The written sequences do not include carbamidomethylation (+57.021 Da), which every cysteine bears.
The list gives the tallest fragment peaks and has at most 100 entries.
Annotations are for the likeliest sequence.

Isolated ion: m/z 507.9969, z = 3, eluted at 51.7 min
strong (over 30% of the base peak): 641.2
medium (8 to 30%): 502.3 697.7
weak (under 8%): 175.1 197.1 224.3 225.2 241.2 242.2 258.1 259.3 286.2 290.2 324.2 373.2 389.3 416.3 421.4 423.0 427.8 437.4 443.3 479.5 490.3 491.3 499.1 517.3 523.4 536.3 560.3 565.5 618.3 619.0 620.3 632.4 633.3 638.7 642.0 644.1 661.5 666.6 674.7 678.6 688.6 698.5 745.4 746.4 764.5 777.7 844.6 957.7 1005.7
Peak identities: y1 (175.1), y4 (517.3), y4^2 (259.3), y5 (632.4), y6 (745.4), y7 (844.6), y11^2 (641.2), y11^3 (427.8), y12^2 (697.7), b2 (242.2), b5 (565.5), b6 (678.6), b7 (777.7), b9 (1005.7), b12^2 (674.7), b2-NH3 (225.2), p-H2O^3 (502.3), y5 13C (633.3), y6 13C (746.4)
Putative peptide: KLPLILVIN[Deamidated]KVDR, confident
Modified residues: deamidation on N9
Matched intensity: 74%
Bond coverage: 8 of 12
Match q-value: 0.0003
Protein match: Large ribosomal subunit assembly factor BipA (bipA, U1FAX6)
Precursor neutral mass: 1520.969 Da

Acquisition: The analysed material came from Cutibacterium granulosum DSM 20700. Proteolytic enzyme: trypsin. Instrument: Orbitrap Fusion Lumos, CID. Fragments were measured at unit resolution, so match them within 0.5 m/z.